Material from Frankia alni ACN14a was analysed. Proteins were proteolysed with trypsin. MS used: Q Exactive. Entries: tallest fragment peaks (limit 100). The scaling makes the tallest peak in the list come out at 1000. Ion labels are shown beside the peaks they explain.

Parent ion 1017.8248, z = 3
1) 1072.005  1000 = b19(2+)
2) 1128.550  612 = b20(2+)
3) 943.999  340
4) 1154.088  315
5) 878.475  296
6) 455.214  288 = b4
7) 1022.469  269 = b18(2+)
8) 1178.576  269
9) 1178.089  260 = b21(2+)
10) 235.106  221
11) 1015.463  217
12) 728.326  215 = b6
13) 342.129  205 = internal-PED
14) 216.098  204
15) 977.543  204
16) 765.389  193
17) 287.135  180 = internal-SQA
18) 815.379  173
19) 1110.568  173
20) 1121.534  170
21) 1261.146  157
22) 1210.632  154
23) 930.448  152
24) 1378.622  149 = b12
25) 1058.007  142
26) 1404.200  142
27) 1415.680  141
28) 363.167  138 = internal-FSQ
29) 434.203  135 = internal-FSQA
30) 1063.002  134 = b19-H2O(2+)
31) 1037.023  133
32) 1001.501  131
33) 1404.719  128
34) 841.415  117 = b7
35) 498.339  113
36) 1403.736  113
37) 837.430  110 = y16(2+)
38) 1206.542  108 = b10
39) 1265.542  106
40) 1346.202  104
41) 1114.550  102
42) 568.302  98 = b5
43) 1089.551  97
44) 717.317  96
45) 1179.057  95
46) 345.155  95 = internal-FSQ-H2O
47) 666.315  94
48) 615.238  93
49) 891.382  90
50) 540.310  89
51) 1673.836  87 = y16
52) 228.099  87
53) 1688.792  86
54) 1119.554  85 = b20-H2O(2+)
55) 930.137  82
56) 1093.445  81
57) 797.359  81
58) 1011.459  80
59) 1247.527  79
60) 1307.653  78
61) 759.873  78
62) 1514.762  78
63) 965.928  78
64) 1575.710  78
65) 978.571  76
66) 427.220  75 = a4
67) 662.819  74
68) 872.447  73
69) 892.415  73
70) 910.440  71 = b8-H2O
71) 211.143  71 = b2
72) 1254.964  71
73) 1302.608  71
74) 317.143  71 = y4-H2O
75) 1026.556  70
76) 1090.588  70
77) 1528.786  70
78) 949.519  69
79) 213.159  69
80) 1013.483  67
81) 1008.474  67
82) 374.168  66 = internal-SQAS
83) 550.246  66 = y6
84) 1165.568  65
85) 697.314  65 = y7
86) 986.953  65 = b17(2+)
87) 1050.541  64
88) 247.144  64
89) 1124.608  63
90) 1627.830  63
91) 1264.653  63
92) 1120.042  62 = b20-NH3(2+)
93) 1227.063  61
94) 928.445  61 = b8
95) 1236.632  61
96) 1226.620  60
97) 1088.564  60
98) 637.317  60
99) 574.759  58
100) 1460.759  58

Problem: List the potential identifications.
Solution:
1. IPEDIC[Carbamidomethyl]LSYDTAPPREDAVLVFSQASSA	0.99